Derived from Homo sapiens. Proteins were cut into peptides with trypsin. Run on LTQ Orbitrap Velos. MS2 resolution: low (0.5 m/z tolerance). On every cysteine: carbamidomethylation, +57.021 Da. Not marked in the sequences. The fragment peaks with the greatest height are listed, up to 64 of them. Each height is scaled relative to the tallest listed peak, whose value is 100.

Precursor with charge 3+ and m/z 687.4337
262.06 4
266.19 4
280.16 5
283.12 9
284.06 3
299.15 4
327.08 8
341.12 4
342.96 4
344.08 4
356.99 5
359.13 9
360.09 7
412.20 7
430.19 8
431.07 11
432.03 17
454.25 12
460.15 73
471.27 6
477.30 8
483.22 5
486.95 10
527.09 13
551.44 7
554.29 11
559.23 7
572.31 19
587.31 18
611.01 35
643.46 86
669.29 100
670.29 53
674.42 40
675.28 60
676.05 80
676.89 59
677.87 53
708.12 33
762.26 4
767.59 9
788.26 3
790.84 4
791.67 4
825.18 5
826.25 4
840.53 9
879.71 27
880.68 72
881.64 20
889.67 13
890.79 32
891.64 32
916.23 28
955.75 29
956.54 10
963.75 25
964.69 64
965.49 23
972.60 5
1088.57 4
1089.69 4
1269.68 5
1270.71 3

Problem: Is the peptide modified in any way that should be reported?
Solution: Yes, modified as follows: a SILAC label on K1, a SILAC label on K6, a SILAC label on K7, a SILAC label on K11, a SILAC label on K12 and a SILAC label on K18.

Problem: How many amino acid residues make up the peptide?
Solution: The peptide has 18 residues.

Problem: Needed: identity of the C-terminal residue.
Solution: K, lysine.

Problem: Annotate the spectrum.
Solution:
280.16 y2
708.12 y6
840.53 y7
972.60 y8
486.95 y8^2+
1269.68 y11
880.68 y15^2+
916.23 y16^2+
964.69 y17^2+
643.46 y17^3+
527.09 b5
791.67 b7
1088.57 b10
611.01 b11^2+
890.79 b16^2+
283.12 b3-18
955.75 b17^2+ or y17-18^2+
1270.71 y11 iso1

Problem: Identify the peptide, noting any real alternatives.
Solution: {"K(+4.03)PAPEK(+4.03)K(+4.03)PAEK(+4.03)K(+4.03)PTTEEK(+4.03)": "99%"}

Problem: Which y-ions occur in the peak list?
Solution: y2, y6, y7, y8, y11, y15, y16 and y17.

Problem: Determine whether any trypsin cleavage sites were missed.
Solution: Missed cleavages: none.

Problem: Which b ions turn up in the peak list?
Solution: b5, b7, b10, b11 and b16.

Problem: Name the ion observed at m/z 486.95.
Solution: At m/z 486.95 the ion is y8^2+, which denotes the last 8 residues (KKPTTEEK), charge 2+.